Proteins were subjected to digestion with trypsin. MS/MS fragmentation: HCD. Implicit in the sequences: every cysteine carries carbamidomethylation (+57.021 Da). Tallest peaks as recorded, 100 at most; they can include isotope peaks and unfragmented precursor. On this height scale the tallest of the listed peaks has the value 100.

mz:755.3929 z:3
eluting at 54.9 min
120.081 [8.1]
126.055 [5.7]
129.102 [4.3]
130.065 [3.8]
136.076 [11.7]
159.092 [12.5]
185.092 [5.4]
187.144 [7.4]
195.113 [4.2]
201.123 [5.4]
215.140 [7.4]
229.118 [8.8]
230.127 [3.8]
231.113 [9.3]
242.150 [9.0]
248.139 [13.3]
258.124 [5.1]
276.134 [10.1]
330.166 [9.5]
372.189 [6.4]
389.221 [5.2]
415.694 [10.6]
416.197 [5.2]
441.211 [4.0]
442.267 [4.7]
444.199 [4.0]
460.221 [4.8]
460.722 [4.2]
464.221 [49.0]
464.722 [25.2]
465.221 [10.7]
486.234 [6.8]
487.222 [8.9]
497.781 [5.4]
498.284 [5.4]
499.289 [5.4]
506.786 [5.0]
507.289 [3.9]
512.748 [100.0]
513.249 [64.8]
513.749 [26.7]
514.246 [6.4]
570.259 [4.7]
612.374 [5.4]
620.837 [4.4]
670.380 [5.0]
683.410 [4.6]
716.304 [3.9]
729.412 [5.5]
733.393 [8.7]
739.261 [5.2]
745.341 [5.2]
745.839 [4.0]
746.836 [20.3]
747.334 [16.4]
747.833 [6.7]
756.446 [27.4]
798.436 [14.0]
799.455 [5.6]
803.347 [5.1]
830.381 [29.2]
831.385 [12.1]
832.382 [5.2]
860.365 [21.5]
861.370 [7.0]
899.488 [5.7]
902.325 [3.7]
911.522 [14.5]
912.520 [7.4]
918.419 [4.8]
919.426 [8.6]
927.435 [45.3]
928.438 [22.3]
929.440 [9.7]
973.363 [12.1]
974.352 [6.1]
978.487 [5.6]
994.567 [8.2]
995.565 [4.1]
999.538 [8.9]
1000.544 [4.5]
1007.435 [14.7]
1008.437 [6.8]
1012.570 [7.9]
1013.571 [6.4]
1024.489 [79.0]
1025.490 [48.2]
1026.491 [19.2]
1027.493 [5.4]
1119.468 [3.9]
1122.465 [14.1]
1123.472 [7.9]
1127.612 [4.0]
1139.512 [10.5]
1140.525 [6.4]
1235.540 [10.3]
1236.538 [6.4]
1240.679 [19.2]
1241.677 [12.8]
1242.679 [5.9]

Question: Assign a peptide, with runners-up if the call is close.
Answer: IQKELADITLDPPPNCSAGPK, confident, 99%

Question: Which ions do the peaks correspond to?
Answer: 512.748 -> y_10 2+, 1024.489 -> y_10, 513.249 -> y_10 2+ isotope, 464.221 -> y_9 2+, 1025.490 -> y_10 isotope, 927.435 -> y_9, 830.381 -> y_8, 513.749 -> y_10 2+ 2nd isotope, 464.722 -> y_9 2+ isotope, 928.438 -> y_9 isotope, 1240.679 -> b_11, 1026.491 -> y_10 2nd isotope, 911.522 -> b_8, 798.436 -> b_7, 1241.677 -> b_11 isotope, 831.385 -> y_8 isotope, 465.221 -> y_9 2+ 2nd isotope, 415.694 -> y_8 2+, 1139.512 -> y_11, 929.440 -> y_9 2nd isotope, 330.166 -> internal DIT, 242.150 -> b_2, 229.118 -> internal DI, 994.567 -> b_9-H2O, 1012.570 -> b_9, 187.144 -> internal IT-CO, 912.520 -> b_8 isotope, 215.140 -> internal IT, 1140.525 -> y_11 isotope, 514.246 -> y_10 2+ 3rd isotope, 1013.571 -> b_9 isotope, 1242.679 -> b_11 2nd isotope, 201.123 -> internal DI-CO, 612.374 -> b_5, 497.781 -> b_9-H2O 2+, 498.284 -> b_9-H2O 2+ isotope, 499.289 -> b_4, 1027.493 -> y_10 3rd isotope, 832.382 -> y_8 2nd isotope, 416.197 -> y_8 2+ isotope, 506.786 -> b_9 2+, 570.259 -> y_11 2+, 442.267 -> internal KELA, 683.410 -> b_6, 620.837 -> b_11 2+, 129.102 -> y_1-H2O, 195.113 -> internal PP, 995.565 -> b_9-H2O isotope, 716.304 -> y_7-NH3, 507.289 -> b_9 2+ isotope, 230.127 -> y_5 2+

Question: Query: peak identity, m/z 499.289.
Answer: m/z 499.289: b_4, the first 4 residues (IQKE), charge 1+.

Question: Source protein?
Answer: Ubiquitin-conjugating enzyme E2 E1 (UBE2E1, P51965), residues 52 to 72.

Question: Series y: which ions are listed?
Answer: y5, y8, y9, y10 and y11.